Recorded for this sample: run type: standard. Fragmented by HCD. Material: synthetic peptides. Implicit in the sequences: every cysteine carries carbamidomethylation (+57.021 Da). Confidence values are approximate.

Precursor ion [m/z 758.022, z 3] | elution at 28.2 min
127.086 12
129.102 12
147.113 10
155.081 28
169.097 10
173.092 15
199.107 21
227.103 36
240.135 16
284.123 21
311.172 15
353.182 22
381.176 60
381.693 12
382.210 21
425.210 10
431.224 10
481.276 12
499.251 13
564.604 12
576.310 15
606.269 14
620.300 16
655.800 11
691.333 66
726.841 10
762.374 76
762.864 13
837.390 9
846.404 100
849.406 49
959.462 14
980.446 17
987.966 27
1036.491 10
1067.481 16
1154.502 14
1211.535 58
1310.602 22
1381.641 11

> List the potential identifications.
EAPGPEPAAAAVGSSMSGEGRSEK, probability 0.99

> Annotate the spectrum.
127.09 int. PG-CO; 129.10 y1-H2O; 147.11 y1; 155.08 int. PG; 169.10 int. AP; 173.09 a2; 199.11 int. PE-CO; 227.10 int. PE; 240.14 int. PAA; 284.12 int. GPE; 311.17 int. PAAA; 353.18 y6²⁺; 381.18 int. PGPE; 381.69 y7²⁺; 382.21 int. PAAAA; 425.21 y8²⁺; 481.28 int. PAAAAV; 576.31 y5; 606.27 y12²⁺; 655.80 y13²⁺; 691.33 y22³⁺; 726.84 y15²⁺; 762.37 y7; 837.39 y18-H2O²⁺; 846.40 y18²⁺; 849.41 y8; 959.46 y20²⁺; 980.45 y9; 987.97 y21²⁺; 1036.49 y22²⁺; 1067.48 y10; 1154.50 y11; 1211.54 y12; 1310.60 y13; 1381.64 y14